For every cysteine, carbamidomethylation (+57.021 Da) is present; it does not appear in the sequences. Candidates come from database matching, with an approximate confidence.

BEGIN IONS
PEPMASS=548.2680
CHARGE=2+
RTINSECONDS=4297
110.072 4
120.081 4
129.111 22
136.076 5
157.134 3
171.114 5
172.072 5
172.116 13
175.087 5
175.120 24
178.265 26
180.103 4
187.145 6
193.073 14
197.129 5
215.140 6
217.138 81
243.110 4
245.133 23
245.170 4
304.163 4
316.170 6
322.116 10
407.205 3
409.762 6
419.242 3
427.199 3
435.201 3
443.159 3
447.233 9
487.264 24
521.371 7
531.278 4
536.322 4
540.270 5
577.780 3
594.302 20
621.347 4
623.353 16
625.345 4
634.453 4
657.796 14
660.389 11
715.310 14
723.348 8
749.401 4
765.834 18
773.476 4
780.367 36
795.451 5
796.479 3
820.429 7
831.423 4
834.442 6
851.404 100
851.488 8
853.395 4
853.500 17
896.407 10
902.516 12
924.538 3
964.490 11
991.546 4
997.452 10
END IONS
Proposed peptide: MLAGEFSANR
Estimated probability: 99%
PTMs: none
Elemental formula: C46H74N14O15S
Cleavages seen: 7 of 9
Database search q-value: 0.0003
Neutral mass: 1094.521 Da
Order taken from the database: S7-N9
Fragment annotation: 120.081 = F immonium, 175.120 = y(1), 217.138 = a(2), 245.133 = b(2), 316.170 = b(3), 447.233 = y(4), 594.302 = y(5), 723.348 = y(6), 780.367 = y(7), 851.404 = y(8), 964.490 = y(9)

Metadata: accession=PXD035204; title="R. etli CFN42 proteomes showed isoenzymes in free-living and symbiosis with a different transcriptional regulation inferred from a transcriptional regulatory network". Sample source (organism): Rhizobium etli CFN 42. Proteins were digested with trypsin. Which instrument and fragmentation? LTQ and HCD.